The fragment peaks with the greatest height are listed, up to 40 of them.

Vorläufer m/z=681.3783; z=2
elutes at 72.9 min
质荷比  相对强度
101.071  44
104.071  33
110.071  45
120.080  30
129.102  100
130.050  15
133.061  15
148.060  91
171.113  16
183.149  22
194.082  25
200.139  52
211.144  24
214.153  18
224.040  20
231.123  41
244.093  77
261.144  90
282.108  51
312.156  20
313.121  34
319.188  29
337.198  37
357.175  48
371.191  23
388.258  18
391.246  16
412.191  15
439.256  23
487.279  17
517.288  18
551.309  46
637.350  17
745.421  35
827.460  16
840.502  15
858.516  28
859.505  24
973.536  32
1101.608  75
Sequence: AKHPTPLLDQLE (prob. 0.99)
Mods: none | Calculated monoisotopic mass: 1360.7351 Da | Error: +5.1 ppm | Intensity explained: 66% | Organism: Desulfovibrio ferrophilus | Termini: one end was not made by the enzyme | Stretches of unproven order: A1-K2, P4-T5, P6-L7
Fragment annotation: 101.071 (Imm-Q), 110.071 (Imm-H), 130.050 (y1-H2O), 148.060 (y1), 183.149 (PL-CO internal), 200.139 (b2), 211.144 (PL internal), 244.093 (DQ internal), 261.144 (y2), 319.188 (b3-H2O), 337.198 (b3), 357.175 (LDQ internal), 371.191 (y3-H2O), 439.256 (PLLD internal), 487.279 (b9²⁺), 517.288 (b5-H2O), 551.309 (b10²⁺), 637.350 (y11-NH3²⁺), 745.421 (b7), 827.460 (y7), 840.502 (b8-H2O), 858.516 (b8), 973.536 (b9), 1101.608 (b10)

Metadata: This sample is of Desulfovibrio ferrophilus origin. The study looks for proteins that may take part in cathodic electron uptake by the iron-corroding sulfate reducer Desulfovibrio ferrophilus IS5. Whole-cell proteomes were profiled. Sample details: strain: IS5; material: whole cells. The digest was prepared with trypsin. Instrument: Q Exactive HF.